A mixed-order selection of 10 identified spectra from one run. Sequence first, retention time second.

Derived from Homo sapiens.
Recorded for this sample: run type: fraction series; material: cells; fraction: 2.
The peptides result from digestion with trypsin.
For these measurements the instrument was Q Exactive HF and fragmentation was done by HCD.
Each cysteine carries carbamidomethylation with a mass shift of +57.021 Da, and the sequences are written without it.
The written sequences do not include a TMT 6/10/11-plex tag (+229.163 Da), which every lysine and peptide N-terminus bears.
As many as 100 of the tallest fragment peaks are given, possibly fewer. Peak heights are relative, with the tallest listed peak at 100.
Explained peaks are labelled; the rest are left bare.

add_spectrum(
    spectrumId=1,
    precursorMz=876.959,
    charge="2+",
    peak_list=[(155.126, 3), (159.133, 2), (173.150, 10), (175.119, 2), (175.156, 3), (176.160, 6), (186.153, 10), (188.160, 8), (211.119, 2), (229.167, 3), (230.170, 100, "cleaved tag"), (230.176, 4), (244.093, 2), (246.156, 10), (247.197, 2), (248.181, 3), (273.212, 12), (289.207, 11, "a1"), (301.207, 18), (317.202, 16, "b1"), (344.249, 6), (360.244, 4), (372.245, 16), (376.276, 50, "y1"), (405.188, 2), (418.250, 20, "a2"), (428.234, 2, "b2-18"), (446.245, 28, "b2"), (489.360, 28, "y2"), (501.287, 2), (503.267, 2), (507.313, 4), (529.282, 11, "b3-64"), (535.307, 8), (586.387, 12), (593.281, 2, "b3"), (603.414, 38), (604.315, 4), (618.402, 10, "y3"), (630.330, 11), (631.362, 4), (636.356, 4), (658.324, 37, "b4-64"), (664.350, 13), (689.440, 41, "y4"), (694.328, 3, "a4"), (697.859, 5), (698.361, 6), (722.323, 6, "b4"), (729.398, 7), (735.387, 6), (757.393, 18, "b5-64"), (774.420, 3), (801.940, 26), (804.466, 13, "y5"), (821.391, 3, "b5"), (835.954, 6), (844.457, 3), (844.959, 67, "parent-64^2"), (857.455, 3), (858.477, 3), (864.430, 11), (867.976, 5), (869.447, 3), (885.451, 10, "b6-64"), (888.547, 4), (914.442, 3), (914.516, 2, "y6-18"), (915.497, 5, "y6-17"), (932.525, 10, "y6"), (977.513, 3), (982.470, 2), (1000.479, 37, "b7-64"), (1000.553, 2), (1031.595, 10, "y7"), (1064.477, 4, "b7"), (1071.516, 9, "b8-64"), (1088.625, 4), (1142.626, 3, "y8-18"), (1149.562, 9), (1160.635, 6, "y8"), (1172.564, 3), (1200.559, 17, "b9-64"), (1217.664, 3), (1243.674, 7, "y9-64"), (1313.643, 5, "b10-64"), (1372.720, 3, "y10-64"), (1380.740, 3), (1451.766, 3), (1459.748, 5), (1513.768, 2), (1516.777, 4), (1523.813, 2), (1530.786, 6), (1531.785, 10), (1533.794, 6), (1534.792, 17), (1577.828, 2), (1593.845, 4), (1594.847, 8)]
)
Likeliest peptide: SEM(ox)EVQDAELK (0.99)
Likely also present: AAYEAELGDARK/2 at m/z 876.49, with 372.245 [b2], 535.307 [b3], 603.414 [y3], 664.350 [b4], 735.387 [b5], 864.430 [b6], 888.547 [y6], 977.513 [b7], 1088.625 [y8], 1149.562 [b9], 1217.664 [y9], 1380.740 [y10], 1451.766 [y11]
tR = 45.4 min

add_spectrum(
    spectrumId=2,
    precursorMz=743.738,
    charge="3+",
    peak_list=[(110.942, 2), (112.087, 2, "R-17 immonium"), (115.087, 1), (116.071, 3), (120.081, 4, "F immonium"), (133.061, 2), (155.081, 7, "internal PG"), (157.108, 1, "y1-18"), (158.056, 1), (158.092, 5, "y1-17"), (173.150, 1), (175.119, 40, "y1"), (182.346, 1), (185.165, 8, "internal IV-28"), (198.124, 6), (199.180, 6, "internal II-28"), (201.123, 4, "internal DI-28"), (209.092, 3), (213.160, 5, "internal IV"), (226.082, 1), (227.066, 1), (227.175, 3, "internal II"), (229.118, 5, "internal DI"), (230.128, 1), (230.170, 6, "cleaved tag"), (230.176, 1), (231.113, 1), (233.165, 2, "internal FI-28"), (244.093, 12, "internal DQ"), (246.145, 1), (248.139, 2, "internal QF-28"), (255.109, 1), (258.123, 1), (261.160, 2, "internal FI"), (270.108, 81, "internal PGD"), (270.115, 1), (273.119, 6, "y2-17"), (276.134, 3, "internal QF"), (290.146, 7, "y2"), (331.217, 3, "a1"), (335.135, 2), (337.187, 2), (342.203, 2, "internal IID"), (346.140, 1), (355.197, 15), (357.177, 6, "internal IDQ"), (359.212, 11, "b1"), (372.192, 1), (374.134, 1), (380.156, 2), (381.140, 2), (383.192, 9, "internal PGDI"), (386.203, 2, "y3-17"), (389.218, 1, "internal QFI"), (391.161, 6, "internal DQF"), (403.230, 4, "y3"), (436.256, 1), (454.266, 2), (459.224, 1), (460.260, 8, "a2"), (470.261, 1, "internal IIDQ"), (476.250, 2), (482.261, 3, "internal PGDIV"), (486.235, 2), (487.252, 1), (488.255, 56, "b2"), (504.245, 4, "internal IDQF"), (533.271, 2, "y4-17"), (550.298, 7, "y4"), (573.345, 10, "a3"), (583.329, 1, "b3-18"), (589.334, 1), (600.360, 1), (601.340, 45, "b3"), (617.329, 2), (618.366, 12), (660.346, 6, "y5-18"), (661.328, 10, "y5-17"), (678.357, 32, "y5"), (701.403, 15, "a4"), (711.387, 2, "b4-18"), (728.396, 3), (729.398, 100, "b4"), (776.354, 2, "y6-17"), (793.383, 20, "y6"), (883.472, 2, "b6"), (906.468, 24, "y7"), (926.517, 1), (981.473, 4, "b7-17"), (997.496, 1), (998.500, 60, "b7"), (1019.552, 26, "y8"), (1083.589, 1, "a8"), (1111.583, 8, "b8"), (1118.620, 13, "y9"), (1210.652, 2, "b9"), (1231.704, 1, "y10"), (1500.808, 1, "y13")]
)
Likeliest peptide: EEIQPGDIVIIDQFIDR (0.99)
tR = 126.8 min

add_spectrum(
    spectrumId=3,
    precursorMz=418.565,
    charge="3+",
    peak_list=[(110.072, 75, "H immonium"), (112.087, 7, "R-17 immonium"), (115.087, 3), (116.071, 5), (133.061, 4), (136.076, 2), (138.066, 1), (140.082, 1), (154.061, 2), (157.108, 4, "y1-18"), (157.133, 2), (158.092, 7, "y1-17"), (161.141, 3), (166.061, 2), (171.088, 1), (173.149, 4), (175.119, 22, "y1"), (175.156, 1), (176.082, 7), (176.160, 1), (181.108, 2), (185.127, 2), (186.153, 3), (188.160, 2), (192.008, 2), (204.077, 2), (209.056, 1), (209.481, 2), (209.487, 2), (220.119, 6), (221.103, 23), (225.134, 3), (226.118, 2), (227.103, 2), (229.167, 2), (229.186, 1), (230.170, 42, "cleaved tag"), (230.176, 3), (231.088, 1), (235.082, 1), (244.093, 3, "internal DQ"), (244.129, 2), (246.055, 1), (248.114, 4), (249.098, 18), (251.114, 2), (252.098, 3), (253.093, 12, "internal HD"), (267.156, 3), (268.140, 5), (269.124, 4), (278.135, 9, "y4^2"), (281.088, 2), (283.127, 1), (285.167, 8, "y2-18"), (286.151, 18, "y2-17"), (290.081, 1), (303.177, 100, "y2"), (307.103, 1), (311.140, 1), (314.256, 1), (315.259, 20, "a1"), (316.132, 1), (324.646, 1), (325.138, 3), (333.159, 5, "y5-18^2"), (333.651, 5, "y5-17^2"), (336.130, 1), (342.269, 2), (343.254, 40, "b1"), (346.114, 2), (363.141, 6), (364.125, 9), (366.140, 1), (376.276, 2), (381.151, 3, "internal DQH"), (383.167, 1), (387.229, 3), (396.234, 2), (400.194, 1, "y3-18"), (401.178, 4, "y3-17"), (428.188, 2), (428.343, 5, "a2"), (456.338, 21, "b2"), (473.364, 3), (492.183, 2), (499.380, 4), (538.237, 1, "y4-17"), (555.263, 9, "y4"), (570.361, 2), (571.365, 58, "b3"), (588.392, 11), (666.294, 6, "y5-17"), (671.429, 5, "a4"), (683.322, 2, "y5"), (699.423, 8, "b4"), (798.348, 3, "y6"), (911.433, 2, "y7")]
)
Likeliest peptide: LLDQHDQR (0.99)
tR = 18.3 min

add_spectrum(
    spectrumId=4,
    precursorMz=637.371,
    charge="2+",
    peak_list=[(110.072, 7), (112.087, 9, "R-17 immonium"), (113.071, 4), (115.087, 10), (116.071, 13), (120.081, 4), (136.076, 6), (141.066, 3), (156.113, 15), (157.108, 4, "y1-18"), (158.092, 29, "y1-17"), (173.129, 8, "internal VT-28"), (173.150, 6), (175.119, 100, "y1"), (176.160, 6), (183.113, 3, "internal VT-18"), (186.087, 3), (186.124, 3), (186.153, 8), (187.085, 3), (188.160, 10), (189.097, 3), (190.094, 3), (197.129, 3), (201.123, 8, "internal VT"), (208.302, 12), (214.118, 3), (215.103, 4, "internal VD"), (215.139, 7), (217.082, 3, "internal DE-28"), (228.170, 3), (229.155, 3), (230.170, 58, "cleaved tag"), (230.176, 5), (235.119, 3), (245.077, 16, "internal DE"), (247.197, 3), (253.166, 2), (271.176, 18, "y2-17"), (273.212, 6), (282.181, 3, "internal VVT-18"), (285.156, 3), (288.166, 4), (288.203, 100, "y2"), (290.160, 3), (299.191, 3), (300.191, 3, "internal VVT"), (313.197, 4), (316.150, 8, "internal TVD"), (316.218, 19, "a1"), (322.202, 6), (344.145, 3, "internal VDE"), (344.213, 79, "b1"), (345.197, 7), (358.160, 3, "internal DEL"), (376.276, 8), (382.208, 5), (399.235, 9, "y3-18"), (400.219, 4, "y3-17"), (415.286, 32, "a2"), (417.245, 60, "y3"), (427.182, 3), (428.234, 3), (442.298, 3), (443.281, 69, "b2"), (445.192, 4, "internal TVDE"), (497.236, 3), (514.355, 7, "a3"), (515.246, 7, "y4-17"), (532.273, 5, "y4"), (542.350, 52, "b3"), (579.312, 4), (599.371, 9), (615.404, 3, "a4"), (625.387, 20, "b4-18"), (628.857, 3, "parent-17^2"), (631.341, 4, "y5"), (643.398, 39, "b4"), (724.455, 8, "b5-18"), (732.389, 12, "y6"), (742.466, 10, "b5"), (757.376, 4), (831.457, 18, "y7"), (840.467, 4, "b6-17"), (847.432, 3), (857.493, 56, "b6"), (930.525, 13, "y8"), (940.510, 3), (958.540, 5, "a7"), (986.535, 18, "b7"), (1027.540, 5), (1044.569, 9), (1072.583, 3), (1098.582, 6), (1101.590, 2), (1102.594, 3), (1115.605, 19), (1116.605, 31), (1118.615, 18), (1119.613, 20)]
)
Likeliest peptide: NVVTVDELR (0.99)
tR = 55.9 min

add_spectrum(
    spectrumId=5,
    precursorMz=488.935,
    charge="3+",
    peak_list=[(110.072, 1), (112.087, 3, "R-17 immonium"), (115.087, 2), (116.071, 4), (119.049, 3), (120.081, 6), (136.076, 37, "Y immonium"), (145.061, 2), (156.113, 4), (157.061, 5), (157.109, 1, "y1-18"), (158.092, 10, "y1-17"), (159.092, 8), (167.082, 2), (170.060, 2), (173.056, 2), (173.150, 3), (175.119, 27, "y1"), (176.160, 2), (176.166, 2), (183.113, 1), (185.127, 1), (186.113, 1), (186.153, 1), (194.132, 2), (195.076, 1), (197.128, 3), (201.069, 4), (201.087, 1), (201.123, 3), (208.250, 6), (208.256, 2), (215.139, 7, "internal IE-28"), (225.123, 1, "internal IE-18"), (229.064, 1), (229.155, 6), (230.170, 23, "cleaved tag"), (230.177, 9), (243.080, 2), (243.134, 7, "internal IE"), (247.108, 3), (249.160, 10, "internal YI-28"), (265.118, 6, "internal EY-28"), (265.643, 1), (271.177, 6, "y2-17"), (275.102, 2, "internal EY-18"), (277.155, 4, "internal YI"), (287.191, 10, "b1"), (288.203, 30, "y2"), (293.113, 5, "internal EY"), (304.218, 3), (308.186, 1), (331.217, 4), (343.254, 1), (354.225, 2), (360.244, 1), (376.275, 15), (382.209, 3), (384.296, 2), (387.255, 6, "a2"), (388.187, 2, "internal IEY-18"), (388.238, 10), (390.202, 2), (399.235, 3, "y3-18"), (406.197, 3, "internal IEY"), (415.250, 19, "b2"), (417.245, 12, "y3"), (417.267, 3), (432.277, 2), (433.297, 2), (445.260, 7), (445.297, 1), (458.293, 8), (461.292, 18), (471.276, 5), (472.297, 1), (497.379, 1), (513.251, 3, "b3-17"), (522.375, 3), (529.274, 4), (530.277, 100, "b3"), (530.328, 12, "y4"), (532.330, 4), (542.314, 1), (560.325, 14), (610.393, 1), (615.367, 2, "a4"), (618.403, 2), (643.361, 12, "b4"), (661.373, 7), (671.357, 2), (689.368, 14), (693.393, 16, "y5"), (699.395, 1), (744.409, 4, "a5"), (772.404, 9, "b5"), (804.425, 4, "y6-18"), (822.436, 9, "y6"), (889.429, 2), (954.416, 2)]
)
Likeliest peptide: GQDIEYIEIR (0.99)
tR = 71.4 min

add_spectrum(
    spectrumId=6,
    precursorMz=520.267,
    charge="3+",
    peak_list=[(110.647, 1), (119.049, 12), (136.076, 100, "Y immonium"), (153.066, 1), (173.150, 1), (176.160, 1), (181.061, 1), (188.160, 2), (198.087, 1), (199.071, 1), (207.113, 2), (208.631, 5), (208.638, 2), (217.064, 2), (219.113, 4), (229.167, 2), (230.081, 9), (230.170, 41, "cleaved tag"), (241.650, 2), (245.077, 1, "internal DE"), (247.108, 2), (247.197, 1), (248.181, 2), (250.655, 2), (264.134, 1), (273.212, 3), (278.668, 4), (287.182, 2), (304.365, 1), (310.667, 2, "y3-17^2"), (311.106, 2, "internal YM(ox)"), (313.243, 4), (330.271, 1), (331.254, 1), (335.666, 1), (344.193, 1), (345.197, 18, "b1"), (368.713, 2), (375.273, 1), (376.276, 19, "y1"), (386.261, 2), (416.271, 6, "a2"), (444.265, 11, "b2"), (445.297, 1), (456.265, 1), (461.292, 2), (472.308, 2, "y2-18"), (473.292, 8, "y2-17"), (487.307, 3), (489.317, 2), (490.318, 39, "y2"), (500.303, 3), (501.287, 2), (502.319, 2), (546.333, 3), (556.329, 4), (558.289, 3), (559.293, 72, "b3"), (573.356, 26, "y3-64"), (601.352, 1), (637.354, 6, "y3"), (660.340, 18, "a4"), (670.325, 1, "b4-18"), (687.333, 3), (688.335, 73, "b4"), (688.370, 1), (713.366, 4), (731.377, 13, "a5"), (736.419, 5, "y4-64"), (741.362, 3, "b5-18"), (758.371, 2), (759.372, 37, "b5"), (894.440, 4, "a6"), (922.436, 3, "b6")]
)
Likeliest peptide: DVDEAYM(ox)NK (0.99)
tR = 37.1 min

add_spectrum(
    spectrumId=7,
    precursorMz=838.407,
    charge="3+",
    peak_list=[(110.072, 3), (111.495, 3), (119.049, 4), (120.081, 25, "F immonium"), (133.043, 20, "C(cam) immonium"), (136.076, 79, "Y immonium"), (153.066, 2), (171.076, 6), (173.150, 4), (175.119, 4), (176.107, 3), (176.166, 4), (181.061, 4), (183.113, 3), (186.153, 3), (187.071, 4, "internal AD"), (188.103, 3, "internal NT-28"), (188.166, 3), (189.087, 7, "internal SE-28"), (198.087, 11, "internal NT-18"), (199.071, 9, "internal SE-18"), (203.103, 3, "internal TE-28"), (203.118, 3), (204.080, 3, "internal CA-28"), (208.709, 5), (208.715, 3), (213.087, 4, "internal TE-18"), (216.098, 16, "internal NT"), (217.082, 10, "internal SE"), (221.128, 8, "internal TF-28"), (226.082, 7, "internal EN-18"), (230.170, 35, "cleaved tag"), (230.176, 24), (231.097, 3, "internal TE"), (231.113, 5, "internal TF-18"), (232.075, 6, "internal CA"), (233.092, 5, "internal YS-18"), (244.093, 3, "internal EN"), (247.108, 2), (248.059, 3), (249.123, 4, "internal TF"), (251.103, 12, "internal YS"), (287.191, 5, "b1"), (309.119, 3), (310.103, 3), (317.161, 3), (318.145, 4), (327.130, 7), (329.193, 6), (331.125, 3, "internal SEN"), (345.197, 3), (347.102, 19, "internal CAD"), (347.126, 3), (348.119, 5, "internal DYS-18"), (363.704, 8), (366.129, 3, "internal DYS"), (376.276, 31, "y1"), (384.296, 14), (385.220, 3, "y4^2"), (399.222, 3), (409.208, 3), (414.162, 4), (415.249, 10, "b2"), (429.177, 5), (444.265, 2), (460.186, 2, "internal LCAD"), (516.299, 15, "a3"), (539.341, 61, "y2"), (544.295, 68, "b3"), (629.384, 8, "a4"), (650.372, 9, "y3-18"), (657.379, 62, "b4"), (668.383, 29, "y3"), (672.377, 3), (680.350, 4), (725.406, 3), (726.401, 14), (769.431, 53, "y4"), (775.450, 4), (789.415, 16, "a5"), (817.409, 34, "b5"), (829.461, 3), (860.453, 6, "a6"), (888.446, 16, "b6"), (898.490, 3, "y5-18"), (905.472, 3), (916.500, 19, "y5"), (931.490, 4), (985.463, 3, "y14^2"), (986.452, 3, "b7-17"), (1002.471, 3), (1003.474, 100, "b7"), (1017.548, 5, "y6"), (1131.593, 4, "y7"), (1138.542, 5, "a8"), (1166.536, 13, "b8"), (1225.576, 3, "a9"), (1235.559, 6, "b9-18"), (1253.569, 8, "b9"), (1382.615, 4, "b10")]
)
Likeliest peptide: GQELCADYSENTFTEYK (0.99)
tR = 82.9 min

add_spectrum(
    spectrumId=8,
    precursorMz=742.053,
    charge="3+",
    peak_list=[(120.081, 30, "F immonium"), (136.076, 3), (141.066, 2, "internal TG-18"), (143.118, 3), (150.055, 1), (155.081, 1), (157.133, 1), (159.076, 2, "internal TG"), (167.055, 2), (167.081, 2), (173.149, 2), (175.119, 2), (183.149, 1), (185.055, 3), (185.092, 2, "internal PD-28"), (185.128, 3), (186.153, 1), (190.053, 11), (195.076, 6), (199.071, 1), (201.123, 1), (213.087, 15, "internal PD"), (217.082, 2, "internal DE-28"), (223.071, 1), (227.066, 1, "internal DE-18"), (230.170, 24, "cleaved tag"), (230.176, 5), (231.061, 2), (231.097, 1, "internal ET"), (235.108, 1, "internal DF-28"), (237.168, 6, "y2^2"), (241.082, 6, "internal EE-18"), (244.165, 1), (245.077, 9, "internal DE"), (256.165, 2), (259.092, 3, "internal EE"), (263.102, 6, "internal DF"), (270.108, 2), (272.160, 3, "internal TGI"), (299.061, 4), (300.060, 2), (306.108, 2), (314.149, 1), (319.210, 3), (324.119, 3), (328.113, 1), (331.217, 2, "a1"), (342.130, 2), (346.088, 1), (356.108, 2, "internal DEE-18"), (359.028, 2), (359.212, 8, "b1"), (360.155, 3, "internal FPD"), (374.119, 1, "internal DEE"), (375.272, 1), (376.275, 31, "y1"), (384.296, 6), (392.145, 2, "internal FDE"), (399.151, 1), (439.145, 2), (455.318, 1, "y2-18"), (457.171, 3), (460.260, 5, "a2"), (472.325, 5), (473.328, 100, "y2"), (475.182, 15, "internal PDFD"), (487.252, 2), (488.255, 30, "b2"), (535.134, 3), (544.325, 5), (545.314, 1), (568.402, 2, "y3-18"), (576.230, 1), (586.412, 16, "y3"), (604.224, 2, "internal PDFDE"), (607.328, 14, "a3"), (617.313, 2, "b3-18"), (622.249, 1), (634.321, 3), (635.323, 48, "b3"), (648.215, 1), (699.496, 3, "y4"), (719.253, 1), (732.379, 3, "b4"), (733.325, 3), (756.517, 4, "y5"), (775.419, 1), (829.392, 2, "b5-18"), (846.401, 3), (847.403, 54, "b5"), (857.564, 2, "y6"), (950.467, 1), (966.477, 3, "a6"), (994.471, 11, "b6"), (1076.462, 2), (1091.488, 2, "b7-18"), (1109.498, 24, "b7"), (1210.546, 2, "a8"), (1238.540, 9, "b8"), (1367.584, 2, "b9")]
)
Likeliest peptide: EEFPDFDEETGILPK (0.99)
tR = 118.0 min

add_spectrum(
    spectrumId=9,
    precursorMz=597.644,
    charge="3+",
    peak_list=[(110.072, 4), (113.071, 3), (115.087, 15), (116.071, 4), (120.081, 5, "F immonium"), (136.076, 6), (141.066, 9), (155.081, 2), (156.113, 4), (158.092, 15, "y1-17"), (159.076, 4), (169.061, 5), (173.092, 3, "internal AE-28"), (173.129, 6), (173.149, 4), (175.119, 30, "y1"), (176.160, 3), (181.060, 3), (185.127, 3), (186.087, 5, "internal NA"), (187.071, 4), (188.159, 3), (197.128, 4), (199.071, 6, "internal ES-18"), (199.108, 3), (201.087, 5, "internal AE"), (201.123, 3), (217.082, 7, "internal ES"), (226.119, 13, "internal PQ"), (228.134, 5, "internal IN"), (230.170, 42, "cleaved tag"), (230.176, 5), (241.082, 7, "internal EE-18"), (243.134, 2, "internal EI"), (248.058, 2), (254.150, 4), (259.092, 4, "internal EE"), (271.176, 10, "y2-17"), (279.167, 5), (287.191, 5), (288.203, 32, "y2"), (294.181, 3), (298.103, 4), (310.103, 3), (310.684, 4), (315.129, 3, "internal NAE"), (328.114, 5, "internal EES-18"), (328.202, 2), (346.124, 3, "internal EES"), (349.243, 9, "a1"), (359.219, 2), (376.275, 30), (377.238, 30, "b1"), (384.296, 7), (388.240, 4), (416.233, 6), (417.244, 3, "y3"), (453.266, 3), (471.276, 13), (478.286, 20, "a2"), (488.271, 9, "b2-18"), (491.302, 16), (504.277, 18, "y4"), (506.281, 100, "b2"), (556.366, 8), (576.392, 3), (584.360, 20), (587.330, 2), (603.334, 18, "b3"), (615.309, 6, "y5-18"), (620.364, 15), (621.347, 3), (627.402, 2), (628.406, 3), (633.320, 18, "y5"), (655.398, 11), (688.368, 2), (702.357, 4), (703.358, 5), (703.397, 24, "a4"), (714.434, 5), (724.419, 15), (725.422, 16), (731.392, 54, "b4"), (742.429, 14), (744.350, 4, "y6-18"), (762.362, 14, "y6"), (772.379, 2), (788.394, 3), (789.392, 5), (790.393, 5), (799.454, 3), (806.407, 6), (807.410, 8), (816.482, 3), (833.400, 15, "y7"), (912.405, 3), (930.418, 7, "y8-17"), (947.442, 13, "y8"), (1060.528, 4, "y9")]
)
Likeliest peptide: FEPQINAEESEIR (0.99)
tR = 71.7 min

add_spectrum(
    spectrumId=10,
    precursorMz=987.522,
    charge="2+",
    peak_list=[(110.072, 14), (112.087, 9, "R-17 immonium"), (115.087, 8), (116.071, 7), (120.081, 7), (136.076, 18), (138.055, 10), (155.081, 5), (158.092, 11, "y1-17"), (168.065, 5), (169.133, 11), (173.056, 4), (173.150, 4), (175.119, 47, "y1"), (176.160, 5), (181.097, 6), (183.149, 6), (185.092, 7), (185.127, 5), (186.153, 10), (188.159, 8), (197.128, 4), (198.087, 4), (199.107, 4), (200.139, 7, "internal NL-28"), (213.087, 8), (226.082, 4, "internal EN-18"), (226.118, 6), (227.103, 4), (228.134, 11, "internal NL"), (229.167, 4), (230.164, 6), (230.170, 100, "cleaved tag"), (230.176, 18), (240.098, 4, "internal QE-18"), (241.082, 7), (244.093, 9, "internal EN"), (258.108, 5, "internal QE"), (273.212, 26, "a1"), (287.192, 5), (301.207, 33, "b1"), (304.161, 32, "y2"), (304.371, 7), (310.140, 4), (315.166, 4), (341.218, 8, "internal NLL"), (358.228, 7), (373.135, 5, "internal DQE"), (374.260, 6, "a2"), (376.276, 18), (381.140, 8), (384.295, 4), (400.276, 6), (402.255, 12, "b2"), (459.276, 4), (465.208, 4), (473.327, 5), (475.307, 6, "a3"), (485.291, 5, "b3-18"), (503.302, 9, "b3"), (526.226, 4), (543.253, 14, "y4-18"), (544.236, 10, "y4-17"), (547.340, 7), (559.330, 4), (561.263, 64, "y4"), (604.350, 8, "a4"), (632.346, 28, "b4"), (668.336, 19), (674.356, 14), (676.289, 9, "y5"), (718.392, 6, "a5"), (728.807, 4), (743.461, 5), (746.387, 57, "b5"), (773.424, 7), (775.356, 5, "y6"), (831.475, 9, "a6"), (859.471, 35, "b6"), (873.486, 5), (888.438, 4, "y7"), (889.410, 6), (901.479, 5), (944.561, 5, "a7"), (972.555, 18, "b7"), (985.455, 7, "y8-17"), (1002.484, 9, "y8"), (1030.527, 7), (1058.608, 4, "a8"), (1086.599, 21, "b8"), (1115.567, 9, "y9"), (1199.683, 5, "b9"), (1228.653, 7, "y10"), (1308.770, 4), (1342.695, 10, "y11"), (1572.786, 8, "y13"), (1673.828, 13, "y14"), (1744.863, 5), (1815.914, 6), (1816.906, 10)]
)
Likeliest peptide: ATTENLLNLVDQEER (0.99)
tR = 104.8 min